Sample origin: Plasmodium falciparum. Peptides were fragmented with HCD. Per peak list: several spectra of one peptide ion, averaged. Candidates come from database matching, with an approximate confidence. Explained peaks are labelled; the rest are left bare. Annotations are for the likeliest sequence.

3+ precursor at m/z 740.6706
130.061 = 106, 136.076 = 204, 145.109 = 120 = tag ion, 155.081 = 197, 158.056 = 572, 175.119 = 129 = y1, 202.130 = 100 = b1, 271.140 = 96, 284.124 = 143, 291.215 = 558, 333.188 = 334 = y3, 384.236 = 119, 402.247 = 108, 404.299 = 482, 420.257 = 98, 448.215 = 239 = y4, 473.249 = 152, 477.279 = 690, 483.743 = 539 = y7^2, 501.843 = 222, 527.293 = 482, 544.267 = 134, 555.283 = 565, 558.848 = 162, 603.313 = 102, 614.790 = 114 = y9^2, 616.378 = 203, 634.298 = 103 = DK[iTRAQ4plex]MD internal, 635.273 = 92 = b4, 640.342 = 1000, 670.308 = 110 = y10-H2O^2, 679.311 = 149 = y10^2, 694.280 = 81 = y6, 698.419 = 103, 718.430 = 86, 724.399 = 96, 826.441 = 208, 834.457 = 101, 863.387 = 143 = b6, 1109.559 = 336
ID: [iTRAQ4plex]-GIC[Carbamidomethyl]C[Carbamidomethyl]IDEFDK[iTRAQ4plex]MDDSAR (confidence 99%)
Order not fixed by the main ion series: I2-C4, I5-D6, F8-D9, M11-D12, S14-A15